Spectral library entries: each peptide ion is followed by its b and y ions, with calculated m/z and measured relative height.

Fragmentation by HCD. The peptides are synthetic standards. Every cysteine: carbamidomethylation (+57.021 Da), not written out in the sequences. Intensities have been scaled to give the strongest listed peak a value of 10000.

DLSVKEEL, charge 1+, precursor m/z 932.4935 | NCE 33
132.102/454 (y1)
229.118/5454 (b2)
261.145/152 (y2)
316.150/10000 (b3)
390.187/454 (y3)
415.219/1364 (b4)
518.282/9697 (y4)
543.314/454 (b5)
617.350/1515 (y5)
672.356/6362 (b6)
704.383/1061 (y6)
801.399/3333 (b7)
817.467/454 (y7)

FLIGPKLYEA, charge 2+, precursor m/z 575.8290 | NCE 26
219.098/800 (y2)
261.160/10000 (b2)
360.700/300 (y6^2+)
374.244/800 (b3)
382.161/300 (y3)
431.265/500 (b4)
445.753/700 (y8^2+)
502.295/300 (y9^2+)
531.305/600 (b9^2+)
623.340/200 (y5)
656.413/200 (b6)
720.393/2300 (y6)
769.497/1200 (b7)
777.414/5601 (y7)
890.498/7598 (y8)
932.560/2500 (b8)
1003.582/400 (y9)
1061.603/1400 (b9)

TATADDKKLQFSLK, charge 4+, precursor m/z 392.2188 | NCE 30
147.113/7100 (y1)
173.092/9399 (b2)
260.197/3301 (y2)
274.140/600 (b3)
369.557/1200 (y9^3+)
432.271/400 (y7^2+)
496.319/2400 (y8^2+)
553.832/4900 (y9^2+)
611.346/10000 (y10^2+)
646.864/8999 (y11^2+)
697.388/1600 (y12^2+)
863.535/4700 (y7)

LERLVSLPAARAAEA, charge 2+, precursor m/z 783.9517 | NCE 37
219.098/600 (y2)
243.134/3000 (b2)
399.235/5698 (b3)
406.255/800 (b7^2+)
454.782/1100 (b8^2+)
512.319/1200 (b4)
517.273/1200 (y5)
588.310/800 (y6)
603.870/5098 (b11^2+)
611.388/1500 (b5)
639.388/900 (b12^2+)
662.888/8301 (y13^2+)
698.420/2000 (b6)
727.410/1000 (y14^2+)
739.428/4500 (b14^2+)
756.400/10000 (y8)
811.504/8599 (b7)
869.484/2200 (y9)
956.516/9902 (y10)
979.594/2500 (b9)
1050.631/2200 (b10)
1055.584/6401 (y11)
1168.668/6602 (y12)

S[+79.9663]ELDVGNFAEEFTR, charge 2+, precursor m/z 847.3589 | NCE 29
175.119/600 (y1)
276.167/600 (y2)
297.048/1000 (b2)
410.132/1300 (b3)
423.235/1000 (y3)
525.159/1400 (b4)
552.278/800 (y4)
681.320/1200 (y5)
699.338/300 (y12^2+)
752.357/2400 (y6)
899.426/1801 (y7)
1013.469/1600 (y8)
1070.490/10000 (y9)
1169.559/2800 (y10)
1284.585/3701 (y11)
1397.670/400 (y12)

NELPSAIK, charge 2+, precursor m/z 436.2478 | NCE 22
147.113/400 (y1)
244.093/4800 (b2)
258.163/700 (y5^2+)
260.197/200 (y2)
314.705/200 (y6^2+)
331.234/100 (y3)
357.177/2300 (b3)
379.226/300 (y7^2+)
515.319/10000 (y5)
628.403/5898 (y6)
757.445/800 (y7)

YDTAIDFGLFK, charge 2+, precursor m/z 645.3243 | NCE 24
147.113/700 (y1)
279.098/8901 (b2)
294.181/1500 (y2)
380.145/3401 (b3)
407.265/300 (y3)
420.237/500 (y7^2+)
451.182/2200 (b4)
455.755/200 (y8^2+)
464.287/1200 (y4)
506.279/1400 (y9^2+)
564.266/1000 (b5)
611.355/2900 (y5)
679.293/300 (b6)
726.382/8398 (y6)
839.466/10000 (y7)
910.503/5898 (y8)
1011.551/9502 (y9)
1126.578/2800 (y10)

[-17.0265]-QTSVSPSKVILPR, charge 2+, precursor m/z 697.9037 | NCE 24
272.172/3601 (y2)
385.256/2800 (y3)
399.187/2400 (b4)
455.298/4900 (y8^2+)
486.219/5698 (b5)
498.340/1700 (y4)
498.814/8999 (y9^2+)
591.864/1000 (y11^2+)
597.408/4399 (y5)
897.468/1300 (b9)
909.588/10000 (y8)
996.620/4299 (y9)
1010.552/1801 (b10)
1123.636/1100 (b11)

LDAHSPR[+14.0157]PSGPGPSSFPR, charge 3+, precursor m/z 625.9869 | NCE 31
175.119/100 (y1)
229.118/1000 (b2)
272.172/100 (y2)
300.155/100 (b3)
345.682/300 (y6^2+)
396.212/100 (b7^2+)
422.719/200 (y8^2+)
437.214/700 (b4)
451.230/200 (y9^2+)
516.765/200 (b10^2+)
524.246/700 (b5)
543.272/100 (y11^2+)
593.304/200 (y5)
593.802/200 (b12^2+)
628.331/200 (y12^2+)
676.857/6001 (y13^2+)
690.357/400 (y6)
720.373/10000 (y14^2+)
747.378/400 (y7)
788.903/2400 (y15^2+)
802.894/100 (b16^2+)
824.421/1700 (y16^2+)
844.431/200 (y8)
881.935/1100 (y17^2+)
1032.522/100 (b10)
1085.537/400 (y11)

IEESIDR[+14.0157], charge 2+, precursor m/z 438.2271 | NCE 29
189.135/2300 (y1)
243.134/3701 (b2)
252.642/200 (y4^2+)
304.162/1300 (y2)
372.177/200 (b3)
417.246/800 (y3)
504.278/3601 (y4)
633.320/10000 (y5)
762.363/6499 (y6)

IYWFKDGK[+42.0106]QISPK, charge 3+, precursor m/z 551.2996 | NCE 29
147.113/200 (y1)
244.166/1100 (y2)
277.155/1100 (b2)
331.198/900 (y3)
444.282/200 (y4)
521.798/2100 (y9^2+)
572.340/300 (y5)
595.332/3701 (y10^2+)
688.372/10000 (y11^2+)
769.904/4299 (y12^2+)
799.467/700 (y7)
914.494/1700 (y8)
1042.589/1200 (y9)
1189.658/400 (y10)